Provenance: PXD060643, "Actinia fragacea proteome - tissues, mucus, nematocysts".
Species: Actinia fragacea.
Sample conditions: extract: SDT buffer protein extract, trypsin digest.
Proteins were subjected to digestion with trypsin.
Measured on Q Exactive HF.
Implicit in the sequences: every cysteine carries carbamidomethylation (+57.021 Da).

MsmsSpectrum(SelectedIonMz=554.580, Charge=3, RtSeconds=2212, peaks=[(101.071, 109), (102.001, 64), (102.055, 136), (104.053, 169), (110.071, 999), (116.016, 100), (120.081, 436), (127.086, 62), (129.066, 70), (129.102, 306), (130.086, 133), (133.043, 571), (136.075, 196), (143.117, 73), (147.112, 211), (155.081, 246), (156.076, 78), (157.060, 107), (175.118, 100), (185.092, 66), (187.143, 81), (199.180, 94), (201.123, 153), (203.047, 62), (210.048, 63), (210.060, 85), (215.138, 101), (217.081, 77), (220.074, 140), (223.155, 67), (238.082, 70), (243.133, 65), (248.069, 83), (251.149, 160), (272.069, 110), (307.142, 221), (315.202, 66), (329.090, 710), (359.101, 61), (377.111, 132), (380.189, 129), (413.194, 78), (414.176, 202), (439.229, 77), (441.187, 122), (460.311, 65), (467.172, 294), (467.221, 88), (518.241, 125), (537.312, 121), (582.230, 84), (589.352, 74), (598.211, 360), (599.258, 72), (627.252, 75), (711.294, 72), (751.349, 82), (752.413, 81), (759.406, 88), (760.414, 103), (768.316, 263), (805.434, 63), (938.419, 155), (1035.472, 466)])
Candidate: CSELHPGLGLMCCK (99%)
Formula: C67H112N20O21S4
Monoisotopic mass: 1660.7194 Da
Cleavages seen: 11 of 13
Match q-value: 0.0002
Fragment ions:
ion	m/z
E immonium	102.06
M immonium	104.05
H immonium	110.07
int(PG-CO)	127.09
y1-H2O	129.10
y1-NH3	130.09
a1	133.04
y1	147.11
int(PG)	155.08
int(EL-CO)	215.14
int(SE)	217.08
a2	220.07
int(LH-CO)	223.16
int(EL)	243.13
b2	248.07
int(LH)	251.15
y2	307.14
b3-H2O	359.10
b3	377.11
int(ELH)	380.19
y3	467.17
int(SELH)	467.22
y9²⁺	518.24
y4	598.21
a5	599.26
b5	627.25
y5	711.29
y13²⁺	751.35
y6	768.32
y8	938.42
y9	1035.47